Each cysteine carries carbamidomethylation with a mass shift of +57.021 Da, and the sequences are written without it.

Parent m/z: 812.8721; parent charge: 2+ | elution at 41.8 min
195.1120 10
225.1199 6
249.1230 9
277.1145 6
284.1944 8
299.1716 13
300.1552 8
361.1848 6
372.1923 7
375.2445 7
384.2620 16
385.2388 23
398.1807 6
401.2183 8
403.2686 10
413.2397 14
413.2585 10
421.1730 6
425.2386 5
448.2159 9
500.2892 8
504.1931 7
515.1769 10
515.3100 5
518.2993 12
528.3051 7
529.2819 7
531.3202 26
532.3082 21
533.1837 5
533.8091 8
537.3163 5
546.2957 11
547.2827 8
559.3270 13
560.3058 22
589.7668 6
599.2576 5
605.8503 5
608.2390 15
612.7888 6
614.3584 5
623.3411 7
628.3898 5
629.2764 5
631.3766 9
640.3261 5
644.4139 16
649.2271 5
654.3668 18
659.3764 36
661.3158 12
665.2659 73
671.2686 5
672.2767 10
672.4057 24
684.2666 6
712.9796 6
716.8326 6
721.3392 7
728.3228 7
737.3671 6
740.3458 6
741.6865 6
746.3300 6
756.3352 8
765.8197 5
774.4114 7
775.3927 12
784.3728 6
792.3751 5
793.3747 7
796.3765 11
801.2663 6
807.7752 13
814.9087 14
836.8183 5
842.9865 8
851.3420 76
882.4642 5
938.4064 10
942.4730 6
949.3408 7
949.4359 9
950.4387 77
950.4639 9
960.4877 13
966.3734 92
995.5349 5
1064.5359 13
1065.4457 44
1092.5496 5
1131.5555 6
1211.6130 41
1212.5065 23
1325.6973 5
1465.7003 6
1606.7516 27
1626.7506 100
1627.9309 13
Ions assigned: 361.18 [y3 +GER] | 448.22 [y4 +S] | 608.24 [y5 +C] | 665.27 [y6 +G] | 851.34 [y7 +W] | 966.37 [y8 +D] | 1065.45 [y9 +V] | 1212.51 [y10 +F] | 671.27 [y11^2 +E] | 756.34 [y13^2 +GI] | 284.19 [b3 +LGI] | 413.24 [b4 +E] | 560.31 [b5 +F] | 659.38 [b6 +V] | 774.41 [b7 +D] | 960.49 [b8 +W] | 949.34 [y8-NH3] | 942.47 [b8-H2O] | 300.16 [internal GIE]
Sequence: LGIEFVDWGCSGER
Assignment confidence: confident, 99%
Modifications: only the fixed ones | Chemical formula: C71H105N19O23S | Monoisotopic mass: 1623.7351 Da | Explained intensity: 34% | Bonds covered: 10 of 13

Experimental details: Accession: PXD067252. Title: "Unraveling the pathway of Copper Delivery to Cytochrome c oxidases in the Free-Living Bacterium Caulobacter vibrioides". organism=Caulobacter vibrioides NA1000. Sample conditions: strain: NA1000; material: whole cells. Digestion: trypsin. These spectra were measured on timsTOF Pro.